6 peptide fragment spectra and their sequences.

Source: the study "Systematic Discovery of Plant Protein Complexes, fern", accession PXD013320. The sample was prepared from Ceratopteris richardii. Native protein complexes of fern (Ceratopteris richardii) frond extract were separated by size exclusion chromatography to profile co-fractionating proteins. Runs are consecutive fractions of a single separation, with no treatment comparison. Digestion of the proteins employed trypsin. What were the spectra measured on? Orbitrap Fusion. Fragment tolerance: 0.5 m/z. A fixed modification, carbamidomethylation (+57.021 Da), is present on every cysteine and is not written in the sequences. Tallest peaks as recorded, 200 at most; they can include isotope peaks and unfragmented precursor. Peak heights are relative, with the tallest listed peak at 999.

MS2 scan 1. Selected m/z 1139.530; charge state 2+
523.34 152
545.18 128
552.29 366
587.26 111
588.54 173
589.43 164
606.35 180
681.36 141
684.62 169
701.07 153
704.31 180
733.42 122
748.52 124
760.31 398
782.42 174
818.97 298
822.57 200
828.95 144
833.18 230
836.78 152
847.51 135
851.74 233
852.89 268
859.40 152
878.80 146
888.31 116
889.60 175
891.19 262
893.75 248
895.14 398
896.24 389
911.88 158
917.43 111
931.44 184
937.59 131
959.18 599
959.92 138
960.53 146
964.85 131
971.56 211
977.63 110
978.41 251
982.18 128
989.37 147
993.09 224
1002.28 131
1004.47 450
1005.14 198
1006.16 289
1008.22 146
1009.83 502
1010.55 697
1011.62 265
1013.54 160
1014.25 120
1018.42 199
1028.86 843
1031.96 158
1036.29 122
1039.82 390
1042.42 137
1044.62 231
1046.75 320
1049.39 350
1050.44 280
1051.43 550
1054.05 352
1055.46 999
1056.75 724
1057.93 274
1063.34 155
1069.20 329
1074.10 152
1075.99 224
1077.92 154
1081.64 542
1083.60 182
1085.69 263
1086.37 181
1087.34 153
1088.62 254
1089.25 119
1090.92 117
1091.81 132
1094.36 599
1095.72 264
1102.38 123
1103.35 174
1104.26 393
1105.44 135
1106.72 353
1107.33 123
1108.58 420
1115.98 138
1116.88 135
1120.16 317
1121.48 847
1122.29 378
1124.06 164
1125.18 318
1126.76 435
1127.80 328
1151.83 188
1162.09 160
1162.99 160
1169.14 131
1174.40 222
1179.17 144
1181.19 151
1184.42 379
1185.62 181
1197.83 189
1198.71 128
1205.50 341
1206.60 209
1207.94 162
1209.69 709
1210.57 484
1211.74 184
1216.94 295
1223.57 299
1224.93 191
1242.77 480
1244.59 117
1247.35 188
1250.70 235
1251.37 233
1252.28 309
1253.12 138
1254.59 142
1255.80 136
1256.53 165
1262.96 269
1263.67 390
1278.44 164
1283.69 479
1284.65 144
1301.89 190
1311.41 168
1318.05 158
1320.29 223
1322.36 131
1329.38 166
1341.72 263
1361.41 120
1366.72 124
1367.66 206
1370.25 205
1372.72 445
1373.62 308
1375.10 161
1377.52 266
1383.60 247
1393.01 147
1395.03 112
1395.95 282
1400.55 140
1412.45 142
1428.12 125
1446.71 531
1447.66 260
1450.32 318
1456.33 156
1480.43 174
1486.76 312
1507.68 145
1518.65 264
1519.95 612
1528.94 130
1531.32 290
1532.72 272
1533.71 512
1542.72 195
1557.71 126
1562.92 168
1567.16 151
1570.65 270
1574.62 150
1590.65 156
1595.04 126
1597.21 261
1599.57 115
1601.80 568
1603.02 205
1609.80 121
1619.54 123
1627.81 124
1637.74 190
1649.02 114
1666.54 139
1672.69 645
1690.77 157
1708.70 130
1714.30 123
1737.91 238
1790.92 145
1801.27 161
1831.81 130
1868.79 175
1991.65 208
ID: EFESLADNYAGADLTEYTLR (confidence 0.99)
Modified residues: none
Intensity explained: 14%
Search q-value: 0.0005
Ion assignments:
y4 552.29
b5 606.35
y5 681.36
y6 782.42
y8 1010.55
y8 M+1 1011.62
b9-H2O 1051.43
y9 1081.64
y11 1209.69
y11 M+1 1210.57
y12 1372.72
y12 M+1 1373.62
b13 1383.60
y13 1486.76
y14 1601.80
y15 1672.69

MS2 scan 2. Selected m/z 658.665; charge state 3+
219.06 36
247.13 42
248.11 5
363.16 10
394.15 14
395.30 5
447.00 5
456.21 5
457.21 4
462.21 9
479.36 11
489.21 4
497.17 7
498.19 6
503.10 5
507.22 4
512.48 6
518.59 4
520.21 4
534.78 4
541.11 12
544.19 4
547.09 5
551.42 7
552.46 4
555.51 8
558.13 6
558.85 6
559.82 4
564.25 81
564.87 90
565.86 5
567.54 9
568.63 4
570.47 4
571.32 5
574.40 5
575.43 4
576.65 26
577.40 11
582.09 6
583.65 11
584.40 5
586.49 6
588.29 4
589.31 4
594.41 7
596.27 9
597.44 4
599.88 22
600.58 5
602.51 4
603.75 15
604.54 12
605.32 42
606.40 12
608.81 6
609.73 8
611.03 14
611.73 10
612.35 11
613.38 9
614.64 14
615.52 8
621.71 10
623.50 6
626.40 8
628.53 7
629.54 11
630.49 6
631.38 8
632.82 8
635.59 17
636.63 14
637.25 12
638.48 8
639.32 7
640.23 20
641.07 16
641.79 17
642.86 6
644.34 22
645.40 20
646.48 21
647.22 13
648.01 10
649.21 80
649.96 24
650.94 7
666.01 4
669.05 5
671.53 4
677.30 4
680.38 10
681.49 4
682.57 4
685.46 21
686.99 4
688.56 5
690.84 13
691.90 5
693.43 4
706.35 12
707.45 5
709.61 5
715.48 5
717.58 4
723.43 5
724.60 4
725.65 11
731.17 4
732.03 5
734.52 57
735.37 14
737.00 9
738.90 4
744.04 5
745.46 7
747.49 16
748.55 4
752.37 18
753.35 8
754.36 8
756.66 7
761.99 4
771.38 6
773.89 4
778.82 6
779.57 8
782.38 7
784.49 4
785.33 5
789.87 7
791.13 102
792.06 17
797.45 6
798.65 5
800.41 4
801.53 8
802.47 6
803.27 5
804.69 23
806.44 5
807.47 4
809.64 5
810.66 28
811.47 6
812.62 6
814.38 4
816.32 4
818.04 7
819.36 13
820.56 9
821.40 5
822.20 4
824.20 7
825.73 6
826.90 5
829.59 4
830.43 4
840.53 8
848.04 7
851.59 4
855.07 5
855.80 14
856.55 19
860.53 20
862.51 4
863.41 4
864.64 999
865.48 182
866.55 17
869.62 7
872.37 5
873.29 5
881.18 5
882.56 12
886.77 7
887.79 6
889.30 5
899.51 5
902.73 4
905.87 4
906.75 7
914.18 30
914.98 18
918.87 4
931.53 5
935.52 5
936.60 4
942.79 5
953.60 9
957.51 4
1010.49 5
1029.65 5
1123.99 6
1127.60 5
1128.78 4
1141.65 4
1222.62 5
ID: FVFISVHDYNFPDFVK (confidence 0.99)
Modified residues: none
Intensity explained: 43%
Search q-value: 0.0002
Ion assignments:
a2 219.06
b2 247.13
y9-NH3++ or y9-H2O++ 564.25
y14+++ 576.65
y5 605.32
y5 M+1 606.40
b11++ 685.46
y13++ 791.13
y14++ 864.64
y15++ 914.18

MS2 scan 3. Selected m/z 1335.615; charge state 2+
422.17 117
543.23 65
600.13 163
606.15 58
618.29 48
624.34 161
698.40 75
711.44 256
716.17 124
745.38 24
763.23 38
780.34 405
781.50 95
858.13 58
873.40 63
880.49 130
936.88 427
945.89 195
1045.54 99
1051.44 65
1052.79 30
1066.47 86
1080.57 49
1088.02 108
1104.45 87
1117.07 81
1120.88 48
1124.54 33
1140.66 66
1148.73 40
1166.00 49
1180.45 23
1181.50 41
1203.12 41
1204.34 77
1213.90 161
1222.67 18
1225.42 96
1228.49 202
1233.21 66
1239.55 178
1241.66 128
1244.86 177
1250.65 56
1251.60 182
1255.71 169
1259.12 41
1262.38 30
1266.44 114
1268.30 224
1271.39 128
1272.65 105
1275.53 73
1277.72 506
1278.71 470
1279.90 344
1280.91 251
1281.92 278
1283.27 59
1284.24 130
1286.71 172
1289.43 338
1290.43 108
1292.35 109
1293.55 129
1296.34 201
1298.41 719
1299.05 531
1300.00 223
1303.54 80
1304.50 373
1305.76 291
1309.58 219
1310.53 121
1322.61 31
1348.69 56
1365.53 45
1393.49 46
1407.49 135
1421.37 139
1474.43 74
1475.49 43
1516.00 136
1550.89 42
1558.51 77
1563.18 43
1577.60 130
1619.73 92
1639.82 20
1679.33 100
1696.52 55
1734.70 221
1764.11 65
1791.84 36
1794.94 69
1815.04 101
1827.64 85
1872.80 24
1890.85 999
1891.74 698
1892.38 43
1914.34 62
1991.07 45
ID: M[+15.9949]YQGGAGVPPGAYGAPEDGPAPGAGGAGPK (confidence 0.90)
Modified residues: oxidation on M1
Intensity explained: 36%
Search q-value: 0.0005
Ion assignments:
b3-NH3 422.17
b6-H2O 606.15
b6 624.34
y9 711.44
b8-NH3 763.23
b8 780.34
b8 M+1 781.50
y22++ 945.89
y13 1051.44
y26++ 1088.02
y14 1180.45
y29++ 1262.38
y15 1277.72
y15 M+1 1278.71
b14-H2O 1304.50
b14-NH3 1305.76
b14 1322.61
y16 1348.69
b15 1393.49
y18-H2O 1550.89
b17 1619.73
y19 1639.82
b18 1734.70
b19 1791.84
y22-H2O 1872.80
y22 1890.85
y22 M+1 1891.74

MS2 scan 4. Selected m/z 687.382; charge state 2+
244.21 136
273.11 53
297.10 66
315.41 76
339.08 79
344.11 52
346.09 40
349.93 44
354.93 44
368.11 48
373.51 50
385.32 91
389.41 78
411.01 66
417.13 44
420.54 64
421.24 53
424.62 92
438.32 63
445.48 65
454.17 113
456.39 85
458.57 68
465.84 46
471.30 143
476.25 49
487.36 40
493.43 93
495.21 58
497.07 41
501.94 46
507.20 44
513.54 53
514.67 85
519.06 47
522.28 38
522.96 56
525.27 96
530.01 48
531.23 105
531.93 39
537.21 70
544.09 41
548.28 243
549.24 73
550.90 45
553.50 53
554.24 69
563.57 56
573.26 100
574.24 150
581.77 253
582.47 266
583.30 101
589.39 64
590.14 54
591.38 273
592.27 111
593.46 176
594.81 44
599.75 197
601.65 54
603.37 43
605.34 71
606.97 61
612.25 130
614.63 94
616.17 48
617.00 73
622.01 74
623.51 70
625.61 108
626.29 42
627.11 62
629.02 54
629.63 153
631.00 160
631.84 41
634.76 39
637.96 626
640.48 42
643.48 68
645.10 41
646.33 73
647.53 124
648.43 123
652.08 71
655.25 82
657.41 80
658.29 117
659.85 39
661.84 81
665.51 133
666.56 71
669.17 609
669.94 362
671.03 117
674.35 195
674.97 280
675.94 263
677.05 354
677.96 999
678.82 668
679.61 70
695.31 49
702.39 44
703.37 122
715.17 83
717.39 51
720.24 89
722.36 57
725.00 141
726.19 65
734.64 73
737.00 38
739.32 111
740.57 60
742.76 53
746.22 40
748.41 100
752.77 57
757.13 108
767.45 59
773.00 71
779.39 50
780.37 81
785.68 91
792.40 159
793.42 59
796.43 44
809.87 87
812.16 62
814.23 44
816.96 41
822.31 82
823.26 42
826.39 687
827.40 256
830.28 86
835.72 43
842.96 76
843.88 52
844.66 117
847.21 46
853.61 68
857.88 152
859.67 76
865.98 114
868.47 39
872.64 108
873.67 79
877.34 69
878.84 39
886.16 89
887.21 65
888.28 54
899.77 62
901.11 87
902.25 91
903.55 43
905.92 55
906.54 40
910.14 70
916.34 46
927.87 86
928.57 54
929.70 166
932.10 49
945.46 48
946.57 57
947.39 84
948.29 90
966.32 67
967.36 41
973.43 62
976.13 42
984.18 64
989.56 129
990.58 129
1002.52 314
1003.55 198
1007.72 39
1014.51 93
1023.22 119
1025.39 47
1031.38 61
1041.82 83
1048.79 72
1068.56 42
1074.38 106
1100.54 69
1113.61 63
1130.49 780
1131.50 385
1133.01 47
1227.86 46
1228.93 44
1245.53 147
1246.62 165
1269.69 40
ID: KGQAYPFPIQPK (confidence 0.99)
Modified residues: none
Intensity explained: 25%
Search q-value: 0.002
Ion assignments:
y2 244.21
b3-NH3 297.10
b4 385.32
b5-NH3 531.23
b5 548.28
b5 M+1 549.24
y5 582.47
y5 M+1 583.30
precursor-H2O++ 677.96
b7 792.40
b7 M+1 793.42
y7 826.39
y7 M+1 827.40
y8 989.56
b9 1002.52
b9 M+1 1003.55
b10-NH3 1113.61
b10 1130.49
b10 M+1 1131.50
y11 1245.53

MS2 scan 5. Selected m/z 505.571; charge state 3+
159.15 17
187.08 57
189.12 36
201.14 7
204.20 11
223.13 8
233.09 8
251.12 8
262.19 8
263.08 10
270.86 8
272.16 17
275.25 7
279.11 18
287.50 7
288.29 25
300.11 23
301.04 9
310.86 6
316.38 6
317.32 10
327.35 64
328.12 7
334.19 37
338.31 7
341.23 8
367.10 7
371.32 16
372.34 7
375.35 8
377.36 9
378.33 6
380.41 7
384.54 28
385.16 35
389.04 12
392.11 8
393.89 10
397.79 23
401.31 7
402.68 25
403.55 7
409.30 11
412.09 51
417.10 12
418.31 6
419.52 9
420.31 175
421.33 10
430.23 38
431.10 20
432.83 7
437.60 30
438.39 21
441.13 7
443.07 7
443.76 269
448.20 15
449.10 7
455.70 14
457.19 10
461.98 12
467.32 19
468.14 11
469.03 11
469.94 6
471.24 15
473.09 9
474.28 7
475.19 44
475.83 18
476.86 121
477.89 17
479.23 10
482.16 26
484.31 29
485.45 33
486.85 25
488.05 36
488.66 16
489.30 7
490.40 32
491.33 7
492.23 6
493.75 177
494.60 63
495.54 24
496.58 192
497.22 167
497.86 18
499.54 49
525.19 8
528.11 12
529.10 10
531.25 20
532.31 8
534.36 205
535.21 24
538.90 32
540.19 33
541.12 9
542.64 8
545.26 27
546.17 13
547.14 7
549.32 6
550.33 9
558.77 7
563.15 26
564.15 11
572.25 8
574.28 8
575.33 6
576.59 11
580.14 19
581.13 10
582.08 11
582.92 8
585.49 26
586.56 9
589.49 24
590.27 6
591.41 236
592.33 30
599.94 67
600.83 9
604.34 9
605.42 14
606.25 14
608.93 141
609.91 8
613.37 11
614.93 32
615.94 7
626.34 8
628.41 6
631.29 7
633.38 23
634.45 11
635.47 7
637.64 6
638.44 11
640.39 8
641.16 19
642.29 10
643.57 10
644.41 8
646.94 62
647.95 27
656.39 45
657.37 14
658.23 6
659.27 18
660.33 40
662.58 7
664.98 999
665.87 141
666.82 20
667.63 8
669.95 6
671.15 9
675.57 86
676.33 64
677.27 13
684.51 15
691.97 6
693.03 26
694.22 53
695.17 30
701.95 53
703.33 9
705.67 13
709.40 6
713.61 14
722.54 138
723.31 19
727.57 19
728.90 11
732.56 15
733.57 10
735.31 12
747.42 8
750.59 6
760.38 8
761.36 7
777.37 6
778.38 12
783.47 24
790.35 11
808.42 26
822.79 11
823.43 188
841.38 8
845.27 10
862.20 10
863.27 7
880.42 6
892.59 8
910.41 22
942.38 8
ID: ADFNDLADLHNNR (confidence 0.99)
Modified residues: none
Intensity explained: 37%
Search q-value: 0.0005
Ion assignments:
b2 187.08
b3 334.19
y7++ 420.31
y11+++ 443.76
y8++ 476.86
y9++ 534.36
y4 540.19
y4 M+1 541.12
b5 563.15
b5 M+1 564.15
y10++ 591.41
y11++ 664.98
y12++ 722.54

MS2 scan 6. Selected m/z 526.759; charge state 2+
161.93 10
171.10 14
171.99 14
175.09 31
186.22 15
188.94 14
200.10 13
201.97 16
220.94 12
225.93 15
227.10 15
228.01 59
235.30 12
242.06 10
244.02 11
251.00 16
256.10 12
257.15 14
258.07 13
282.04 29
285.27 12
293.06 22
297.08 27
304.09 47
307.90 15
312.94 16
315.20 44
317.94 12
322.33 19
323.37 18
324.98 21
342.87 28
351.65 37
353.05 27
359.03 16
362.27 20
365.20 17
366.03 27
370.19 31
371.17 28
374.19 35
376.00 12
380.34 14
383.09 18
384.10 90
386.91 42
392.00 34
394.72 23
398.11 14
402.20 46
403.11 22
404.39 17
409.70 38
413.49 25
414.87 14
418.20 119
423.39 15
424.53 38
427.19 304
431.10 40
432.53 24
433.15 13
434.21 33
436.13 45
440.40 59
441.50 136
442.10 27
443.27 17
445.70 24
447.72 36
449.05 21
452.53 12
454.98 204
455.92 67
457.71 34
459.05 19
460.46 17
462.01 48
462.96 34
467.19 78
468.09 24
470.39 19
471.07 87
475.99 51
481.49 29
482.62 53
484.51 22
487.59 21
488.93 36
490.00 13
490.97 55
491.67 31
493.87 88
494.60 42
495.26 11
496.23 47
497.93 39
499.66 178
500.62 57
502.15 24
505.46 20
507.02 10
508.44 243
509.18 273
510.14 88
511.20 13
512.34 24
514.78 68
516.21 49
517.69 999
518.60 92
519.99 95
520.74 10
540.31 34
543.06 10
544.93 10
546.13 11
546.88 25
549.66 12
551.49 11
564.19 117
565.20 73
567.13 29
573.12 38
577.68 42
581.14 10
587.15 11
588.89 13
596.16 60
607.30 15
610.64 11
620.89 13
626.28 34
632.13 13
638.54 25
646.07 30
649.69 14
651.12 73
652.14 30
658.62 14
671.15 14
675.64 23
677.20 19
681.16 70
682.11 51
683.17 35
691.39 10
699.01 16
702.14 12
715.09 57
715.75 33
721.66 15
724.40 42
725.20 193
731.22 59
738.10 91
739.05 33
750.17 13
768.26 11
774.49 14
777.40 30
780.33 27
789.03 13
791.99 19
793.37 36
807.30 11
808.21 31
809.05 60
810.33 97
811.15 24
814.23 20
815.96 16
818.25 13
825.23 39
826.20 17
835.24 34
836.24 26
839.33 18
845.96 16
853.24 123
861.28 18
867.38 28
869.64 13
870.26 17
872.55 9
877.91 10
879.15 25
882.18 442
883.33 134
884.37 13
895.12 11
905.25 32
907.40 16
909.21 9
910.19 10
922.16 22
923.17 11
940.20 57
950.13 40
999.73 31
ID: AVGSSSGANFR (confidence 0.99)
Modified residues: none
Intensity explained: 28%
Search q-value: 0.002
Ion assignments:
y1 175.09
b3 228.01
b4-H2O 297.08
b5-H2O 384.10
y3 436.13
y9++ 441.50
b6-H2O 471.07
precursor-H2O++ 517.69
y5 564.19
y6 651.12
y6 M+1 652.14
b9 731.22
y7 738.10
y7 M+1 739.05
y8 825.23
y8 M+1 826.20
y9 882.18
y9 M+1 883.33